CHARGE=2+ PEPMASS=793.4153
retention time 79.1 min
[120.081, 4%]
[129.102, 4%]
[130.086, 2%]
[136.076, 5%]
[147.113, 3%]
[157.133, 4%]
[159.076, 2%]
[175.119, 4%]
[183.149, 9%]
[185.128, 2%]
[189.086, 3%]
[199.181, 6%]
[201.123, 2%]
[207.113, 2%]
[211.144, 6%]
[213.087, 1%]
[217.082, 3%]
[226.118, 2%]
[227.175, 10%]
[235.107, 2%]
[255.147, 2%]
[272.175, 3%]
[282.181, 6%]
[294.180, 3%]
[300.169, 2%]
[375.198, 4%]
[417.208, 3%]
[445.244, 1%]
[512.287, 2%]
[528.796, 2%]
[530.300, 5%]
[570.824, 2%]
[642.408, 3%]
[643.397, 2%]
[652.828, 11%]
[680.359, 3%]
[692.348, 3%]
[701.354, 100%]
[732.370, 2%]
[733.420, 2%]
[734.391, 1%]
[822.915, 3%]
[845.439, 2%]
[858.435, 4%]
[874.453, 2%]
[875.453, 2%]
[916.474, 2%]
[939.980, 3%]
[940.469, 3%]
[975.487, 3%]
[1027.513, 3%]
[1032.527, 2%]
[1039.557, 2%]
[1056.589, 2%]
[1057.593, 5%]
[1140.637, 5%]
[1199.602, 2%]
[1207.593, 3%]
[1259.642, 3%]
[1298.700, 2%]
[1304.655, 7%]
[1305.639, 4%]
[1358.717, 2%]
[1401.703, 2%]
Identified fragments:
175.12,y(1)
375.20,y(3)
845.44,y(7)
916.47,y(8)
1207.59,y(11)
1304.66,y(12)
652.83,y(12)++
1401.70,y(13)
701.35,y(13)++
185.13,b(2)
282.18,b(3)
692.35,y(13)-H2O++
157.13,a(2)
183.15,int(IP-CO)
199.18,int(LL-CO)
207.11,int(SF-CO)
211.14,int(IP)
227.18,int(LL)
235.11,int(SF)
120.08,imm(F)
Sequences that fit:
#1 AIPPGSFALLEDAER (0.99)
PTMs: none; Theoretical neutral mass: 1584.8148 Da; Error: +0.8 ppm; Matched intensity: 62%; Bond coverage: 7 of 14; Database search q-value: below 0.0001; Protein: SAM-dependent methyltransferase (Pden_1954, A1B3F2); Stretches of unproven order: A1-I2, G5-F7, L9-D12, A13-E14

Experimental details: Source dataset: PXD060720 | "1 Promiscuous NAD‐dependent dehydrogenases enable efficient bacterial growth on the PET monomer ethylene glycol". Taxonomy: Paracoccus denitrificans SD1. The sample: material: cells. The digest was prepared with trypsin. How were the spectra acquired? On Orbitrap Exploris 480, using HCD.